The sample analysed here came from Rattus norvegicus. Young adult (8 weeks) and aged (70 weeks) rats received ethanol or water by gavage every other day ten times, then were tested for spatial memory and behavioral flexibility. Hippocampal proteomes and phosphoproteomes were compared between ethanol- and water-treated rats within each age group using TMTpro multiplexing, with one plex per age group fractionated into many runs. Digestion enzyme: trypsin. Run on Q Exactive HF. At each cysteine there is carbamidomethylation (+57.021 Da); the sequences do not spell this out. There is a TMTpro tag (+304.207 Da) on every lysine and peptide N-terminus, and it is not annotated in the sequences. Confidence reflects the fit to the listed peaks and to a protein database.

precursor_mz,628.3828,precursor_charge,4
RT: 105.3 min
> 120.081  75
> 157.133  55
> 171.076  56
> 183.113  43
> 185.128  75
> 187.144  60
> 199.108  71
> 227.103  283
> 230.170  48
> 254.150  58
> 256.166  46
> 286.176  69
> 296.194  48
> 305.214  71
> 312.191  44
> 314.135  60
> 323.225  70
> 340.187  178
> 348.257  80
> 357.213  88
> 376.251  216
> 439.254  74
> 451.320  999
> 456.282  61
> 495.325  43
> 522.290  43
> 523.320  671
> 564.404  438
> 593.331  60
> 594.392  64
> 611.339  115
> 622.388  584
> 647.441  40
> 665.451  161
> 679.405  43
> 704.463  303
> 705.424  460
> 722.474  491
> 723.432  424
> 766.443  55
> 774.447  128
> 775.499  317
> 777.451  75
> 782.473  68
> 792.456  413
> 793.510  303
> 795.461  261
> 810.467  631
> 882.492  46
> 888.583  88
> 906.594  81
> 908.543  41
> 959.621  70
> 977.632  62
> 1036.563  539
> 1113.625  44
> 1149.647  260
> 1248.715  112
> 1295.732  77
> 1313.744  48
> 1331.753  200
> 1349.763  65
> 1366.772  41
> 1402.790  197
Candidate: AFVTSPEIVTALAIAGTLK, very high
PTMs: only the fixed ones
Elemental formula: C104[13C]14H198N22[15N]4O32
Precursor error: +0.2 ppm
Intensity explained: 87%
Cleavages seen: 16 of 18
Protein match: Aconitate hydratase, mitochondrial (Aco2, Q9ER34)
Protein positions: 488-506
Protein's organism: Rattus norvegicus
Precursor neutral mass: 2509.502 Da
Annotated peaks: y1 at 451.320 | y2 at 564.404 | y3 at 665.451 | y4 at 722.474 | y5 at 793.510 | y6 at 906.594 | y7 at 977.632 | b1 at 376.251 | b2 at 523.320 | b3 at 622.388 | b4 at 723.432 | b5 at 810.467 | b7 at 1036.563 | b8 at 1149.647 | b9 at 1248.715 | b10 at 1349.763 | y3-H2O at 647.441 | y4-H2O at 704.463 | y5-H2O at 775.499 | y6-H2O at 888.583 | y7-H2O at 959.621 | b4-H2O at 705.424 | b5-H2O at 792.456 | b10-H2O at 1331.753 | b11-H2O at 1402.790 | a1 at 348.257 | a2 at 495.325 | a3 at 594.392 | a5 at 782.473 | int. AL-CO at 157.133 | int. AL at 185.128 | int. PE-CO at 199.108 | int. PE at 227.103 | int. ALA at 256.166 | int. TAL at 286.176 | int. SPE at 314.135 | int. PEI at 340.187 | int. TALA at 357.213 | int. PEIV at 439.254 | int. PEIVTA at 611.339 | imm F at 120.081 | tag ion at 305.214